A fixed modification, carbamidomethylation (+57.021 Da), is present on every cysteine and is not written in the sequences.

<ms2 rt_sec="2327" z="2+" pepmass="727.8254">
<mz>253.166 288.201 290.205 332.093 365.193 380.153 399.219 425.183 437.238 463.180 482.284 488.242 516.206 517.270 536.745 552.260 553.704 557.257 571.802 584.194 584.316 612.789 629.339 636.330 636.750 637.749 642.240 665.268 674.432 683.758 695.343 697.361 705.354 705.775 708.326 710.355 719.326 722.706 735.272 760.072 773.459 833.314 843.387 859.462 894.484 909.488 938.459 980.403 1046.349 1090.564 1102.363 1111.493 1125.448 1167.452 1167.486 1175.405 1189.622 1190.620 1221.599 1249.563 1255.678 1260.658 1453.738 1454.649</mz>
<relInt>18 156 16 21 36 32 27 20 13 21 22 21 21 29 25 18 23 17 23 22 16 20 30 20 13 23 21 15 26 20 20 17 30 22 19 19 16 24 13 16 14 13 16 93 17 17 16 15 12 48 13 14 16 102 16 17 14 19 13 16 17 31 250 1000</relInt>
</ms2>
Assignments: y2 +IR = 288.20, y5 +GGD = 517.27, y7 +RW = 859.46, y9^2+ +ED = 552.26, b10 = 1167.45, y10-NH3 = 1249.56, b6-NH3 = 735.27, p-NH3^2+ = 719.33, p = 1454.65
Putative peptide: GMYEDRWGGDIR
Reliability: 90%
Alternatives: nothing close
PTMs: none | Formula: C62H91N19O20S | Precursor error: -3.2 ppm | Measured neutral mass: 1453.636 Da

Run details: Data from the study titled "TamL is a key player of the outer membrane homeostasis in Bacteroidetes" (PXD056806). Organism: Flavobacterium johnsoniae. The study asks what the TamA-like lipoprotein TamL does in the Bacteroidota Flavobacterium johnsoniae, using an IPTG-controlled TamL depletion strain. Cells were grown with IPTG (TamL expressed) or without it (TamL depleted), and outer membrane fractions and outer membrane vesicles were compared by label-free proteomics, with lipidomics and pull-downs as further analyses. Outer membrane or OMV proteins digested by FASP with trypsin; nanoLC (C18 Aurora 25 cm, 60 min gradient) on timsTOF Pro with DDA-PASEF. Conditions of this sample: medium: CYE medium. Digestion enzyme: trypsin. Acquisition was done on timsTOF Pro.